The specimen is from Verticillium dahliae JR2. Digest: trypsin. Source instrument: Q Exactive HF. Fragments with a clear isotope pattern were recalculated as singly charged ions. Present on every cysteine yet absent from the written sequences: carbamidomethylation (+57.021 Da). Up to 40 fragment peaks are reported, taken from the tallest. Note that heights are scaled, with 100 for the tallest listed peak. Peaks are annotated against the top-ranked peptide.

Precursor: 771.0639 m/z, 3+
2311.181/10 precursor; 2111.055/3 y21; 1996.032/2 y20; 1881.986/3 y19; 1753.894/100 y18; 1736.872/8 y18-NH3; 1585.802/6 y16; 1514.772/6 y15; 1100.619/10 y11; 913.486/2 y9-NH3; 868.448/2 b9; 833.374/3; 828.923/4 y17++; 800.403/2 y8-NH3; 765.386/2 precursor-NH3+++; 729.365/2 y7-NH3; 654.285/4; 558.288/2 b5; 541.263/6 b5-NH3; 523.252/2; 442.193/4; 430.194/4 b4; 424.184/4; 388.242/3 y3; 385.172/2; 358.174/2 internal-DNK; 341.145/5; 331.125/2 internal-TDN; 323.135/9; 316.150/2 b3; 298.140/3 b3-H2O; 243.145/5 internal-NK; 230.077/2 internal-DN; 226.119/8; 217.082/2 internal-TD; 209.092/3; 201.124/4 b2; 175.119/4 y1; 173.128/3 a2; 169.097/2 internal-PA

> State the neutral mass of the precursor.
With 1.00728 as the proton mass, (m/z − 1.00728) × 3 = 2310.170 Da.

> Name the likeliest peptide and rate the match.
VTDNKPAAANNDAVLASAAEGRR
Match confidence: confident
Not ruled out: -

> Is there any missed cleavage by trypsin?
Missed cleavage count: 1; located after R22.

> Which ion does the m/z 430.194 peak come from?
Peak m/z 430.194 -> b4: the first 4 residues (VTDN), charge 1+.

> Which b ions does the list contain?
b2, b3, b4, b5 and b9.